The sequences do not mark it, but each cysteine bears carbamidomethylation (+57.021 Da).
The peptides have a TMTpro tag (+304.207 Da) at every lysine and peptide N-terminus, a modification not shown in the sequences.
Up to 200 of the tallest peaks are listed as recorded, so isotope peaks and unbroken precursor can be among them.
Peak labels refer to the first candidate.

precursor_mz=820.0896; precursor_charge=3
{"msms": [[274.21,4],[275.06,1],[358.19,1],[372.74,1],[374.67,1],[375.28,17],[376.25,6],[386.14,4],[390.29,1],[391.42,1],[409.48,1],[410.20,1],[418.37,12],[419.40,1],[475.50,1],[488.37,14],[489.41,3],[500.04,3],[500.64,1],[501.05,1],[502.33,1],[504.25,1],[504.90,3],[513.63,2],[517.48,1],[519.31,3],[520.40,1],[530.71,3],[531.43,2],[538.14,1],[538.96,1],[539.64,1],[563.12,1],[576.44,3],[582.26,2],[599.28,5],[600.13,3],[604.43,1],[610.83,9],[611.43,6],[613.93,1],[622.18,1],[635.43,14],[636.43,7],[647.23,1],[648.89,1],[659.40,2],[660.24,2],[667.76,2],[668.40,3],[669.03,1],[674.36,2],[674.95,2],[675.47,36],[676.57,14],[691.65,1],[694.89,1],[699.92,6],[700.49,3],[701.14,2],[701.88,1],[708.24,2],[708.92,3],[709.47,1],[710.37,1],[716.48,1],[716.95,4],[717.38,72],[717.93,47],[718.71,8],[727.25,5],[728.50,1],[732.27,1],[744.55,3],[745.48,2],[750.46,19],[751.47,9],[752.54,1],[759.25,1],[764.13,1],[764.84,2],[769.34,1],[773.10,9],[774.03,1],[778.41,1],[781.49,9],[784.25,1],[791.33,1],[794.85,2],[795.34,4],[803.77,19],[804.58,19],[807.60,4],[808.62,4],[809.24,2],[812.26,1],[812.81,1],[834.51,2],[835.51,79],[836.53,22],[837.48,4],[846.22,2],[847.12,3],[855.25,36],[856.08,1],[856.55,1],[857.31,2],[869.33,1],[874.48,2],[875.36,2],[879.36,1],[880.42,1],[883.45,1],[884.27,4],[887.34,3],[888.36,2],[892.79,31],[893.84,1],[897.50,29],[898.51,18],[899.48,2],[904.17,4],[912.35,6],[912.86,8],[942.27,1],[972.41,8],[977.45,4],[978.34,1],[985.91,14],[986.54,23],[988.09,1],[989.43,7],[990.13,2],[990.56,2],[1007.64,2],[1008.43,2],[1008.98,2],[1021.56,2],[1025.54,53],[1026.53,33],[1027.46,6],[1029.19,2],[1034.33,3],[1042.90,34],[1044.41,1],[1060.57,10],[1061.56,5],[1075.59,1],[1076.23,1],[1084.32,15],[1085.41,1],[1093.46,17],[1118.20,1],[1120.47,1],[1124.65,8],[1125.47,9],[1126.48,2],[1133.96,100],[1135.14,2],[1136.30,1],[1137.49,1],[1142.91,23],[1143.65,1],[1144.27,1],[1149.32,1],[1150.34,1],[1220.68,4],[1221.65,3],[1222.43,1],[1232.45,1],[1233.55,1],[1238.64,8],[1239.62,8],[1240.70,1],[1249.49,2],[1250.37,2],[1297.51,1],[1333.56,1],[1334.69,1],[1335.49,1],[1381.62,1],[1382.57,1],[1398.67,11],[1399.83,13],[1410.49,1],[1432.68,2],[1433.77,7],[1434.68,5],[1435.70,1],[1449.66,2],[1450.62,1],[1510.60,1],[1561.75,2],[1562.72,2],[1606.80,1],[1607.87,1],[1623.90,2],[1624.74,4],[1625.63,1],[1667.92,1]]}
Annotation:
* 274.21 = y2 +VR
* 375.28 = y3 +T
* 488.37 = y4 +L
* 635.43 = y5 +F
* 750.46 = y6 +D
* 897.50 = y7 +F
* 1025.54 = y8 +Q
* 1124.65 = y9 +V
* 1238.64 = y10 +N
* 1398.67 = y11 +C
* 699.92 = y11++
* 1623.90 = y13 +PQ
* 892.79 = y14++ +C
* 418.37 = b1 +L
* 519.31 = b2 +T
* 576.44 = b3 +G
* 675.47 = b4 +V
* 835.51 = b5 +C
* 1060.57 = b7 +PQ
* 1220.68 = b8 +C
* 1433.77 = b10 +NV
* 717.38 = b10++
* 1561.75 = b11 +Q
* 781.49 = b11++
* 855.25 = b12++ +F
* 912.86 = b13++ +D
* 985.91 = b14++ +F
* 1042.90 = b15++ +L
* 1093.46 = b16++ +T
* 1142.91 = b17++ +V
* 1084.32 = b16-H2O++
* 610.83 = y10-H2O++ or b8++
* 376.25 = y3 M+1
* 419.40 = b1 M+1
* 489.41 = y4 M+1
* 520.40 = b2 M+1
* 636.43 = y5 M+1
* 676.57 = b4 M+1
* 751.47 = y6 M+1
* 836.53 = b5 M+1
* 898.51 = y7 M+1
* 1026.53 = y8 M+1
* 1061.56 = b7 M+1
* 1239.62 = y10 M+1
* 1434.68 = b10 M+1
* 1562.72 = b11 M+1
Peptide matches:
  LTGVCPQCNVQFDFLTVR (99%)
Elemental formula: C102[13C]7H173N27[15N]2O31S2
Explained intensity: 59%
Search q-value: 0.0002
Protein: ABC-type organic anion transporter ABCA8A (Abca8a, Q8K442)
Position in protein: 557-574
Order not shown by the fragments: P6-Q7

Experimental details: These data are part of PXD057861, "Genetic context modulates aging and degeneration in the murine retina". Sample: Mus musculus. Half retinas extracted in methanol:acetonitrile:water, protein pellets resolubilized, reduced, alkylated, trypsin digested, C18 cleaned, TMTpro 16-plex labelled with pooled carrier; nanoLC 180 min on Orbitrap Eclipse with FAIMS, SPS MS3 real-time search, positive mode. Experimental condition: material: retina; mixed conditions: nine mouse strains at 4, 12 and 18 months, both sexes, plus pooled carrier channel. The protein sample was treated with trypsin for digestion. Fragmentation was carried out by CID, with Orbitrap Eclipse as the instrument. MS2 resolution: low (0.5 m/z tolerance).